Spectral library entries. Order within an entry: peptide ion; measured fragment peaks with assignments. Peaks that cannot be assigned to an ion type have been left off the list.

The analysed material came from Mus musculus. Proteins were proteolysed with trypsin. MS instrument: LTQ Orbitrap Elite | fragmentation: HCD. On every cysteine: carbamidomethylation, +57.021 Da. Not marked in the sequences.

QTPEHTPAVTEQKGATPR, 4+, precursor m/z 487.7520
175.118	65.1 = y1
272.171	26.0 = y2
288.132	28.1 = b5-H2O²⁺
370.709	23.0 = y7-NH3²⁺
418.898	36.1 = y12³⁺
483.248	28.2 = b13³⁺
494.265	47.8 = y9²⁺
498.268	20.0 = y14³⁺
501.280	82.2 = y5
543.801	35.1 = y10²⁺
573.634	46.9 = y16³⁺
579.313	29.7 = y11²⁺
627.845	100.0 = y12²⁺
629.372	23.0 = y6
Assignment confidence: 99%

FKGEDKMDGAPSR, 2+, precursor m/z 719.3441
120.081	10.9 = Imm-F
175.119	12.8 = y1
187.071	2.1 = GE internal
226.118	3.9 = GAP internal
244.129	5.5 = DK internal
259.144	4.9 = b2-NH3
262.151	2.5 = y2
276.171	25.4 = b2
333.191	4.0 = b3
342.177	8.6 = y3-NH3
359.204	21.2 = y3
430.192	5.8 = KGED internal
430.243	3.4 = y4
431.214	4.2 = y8²⁺
434.239	2.4 = a4
462.235	7.0 = b4
487.263	76.2 = y5
488.730	5.8 = y9²⁺
544.244	1.9 = y10-H2O²⁺
553.247	2.3 = y10²⁺
572.757	3.0 = y11-H2O²⁺
573.256	3.0 = y11-H2O²⁺ isotope
577.262	16.2 = b5
581.761	49.4 = y11²⁺
602.289	28.4 = y6
636.805	4.6 = y12-H2O²⁺
637.300	6.5 = y12-NH3²⁺
645.809	46.9 = y12²⁺
705.354	10.1 = b6
710.337	22.4 = prec-H2O²⁺
733.330	40.8 = y7
818.388	4.7 = b7-H2O
836.395	4.5 = b7
861.424	42.0 = y8
951.423	16.0 = b8
959.426	2.0 = y9-NH3
976.450	30.3 = y9
1079.484	11.4 = b10
1105.493	9.2 = y10
1144.502	4.0 = y11-H2O
1145.499	5.1 = y11-NH3
1162.515	100.0 = y11
1263.572	2.6 = b12
1290.606	2.7 = y12
Assignment confidence: 99%